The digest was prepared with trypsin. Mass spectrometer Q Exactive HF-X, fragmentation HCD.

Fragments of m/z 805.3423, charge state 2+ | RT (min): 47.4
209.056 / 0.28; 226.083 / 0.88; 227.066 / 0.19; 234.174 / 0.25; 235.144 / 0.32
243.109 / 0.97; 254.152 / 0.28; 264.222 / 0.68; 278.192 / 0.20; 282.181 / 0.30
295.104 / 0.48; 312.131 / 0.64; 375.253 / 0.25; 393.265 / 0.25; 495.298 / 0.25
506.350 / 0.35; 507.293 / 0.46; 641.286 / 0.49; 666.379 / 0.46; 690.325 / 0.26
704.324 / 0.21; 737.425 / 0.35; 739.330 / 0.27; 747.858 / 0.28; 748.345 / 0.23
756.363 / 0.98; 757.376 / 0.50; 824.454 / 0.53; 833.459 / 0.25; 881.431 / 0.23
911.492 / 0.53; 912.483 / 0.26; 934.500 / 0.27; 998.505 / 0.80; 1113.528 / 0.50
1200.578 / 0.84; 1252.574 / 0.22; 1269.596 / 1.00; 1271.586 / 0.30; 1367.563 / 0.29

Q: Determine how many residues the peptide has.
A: A total of 14 residues.

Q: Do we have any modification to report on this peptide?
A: Yes, this peptide has phosphorylation on S3, carbamidomethylation on C10 and a SILAC label on K14.

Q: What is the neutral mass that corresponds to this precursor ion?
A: The neutral mass is 1608.670 Da, from (m/z − 1.00728) × 2.

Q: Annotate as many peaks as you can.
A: y2 +IK(+4) (264.222) | y3 +E (393.265) | y4 +L (506.350) | y5 +C(cam) (666.379) | y6 +A (737.425) | y7 +S (824.454) | y8 +S (911.492) | y9 +S (998.505) | y10 +D (1113.528) | y11 +S (1200.578) | y12 +S(ph) (1367.563) | b2 +NQ (243.109) | y3-H2O (375.253) | y12-H3PO4 (1269.596) | b2-NH3 (226.083) | b3-H3PO4 (312.131) | parent-H3PO4++ (756.363)

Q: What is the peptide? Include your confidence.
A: {"NQS(ph)SDSSSAC(cam)LEIK(+4)": 0.98}

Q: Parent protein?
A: Isoform 3 of Ligand-dependent corepressor (LCOR, Q96JN0-3), residues 833 to 846.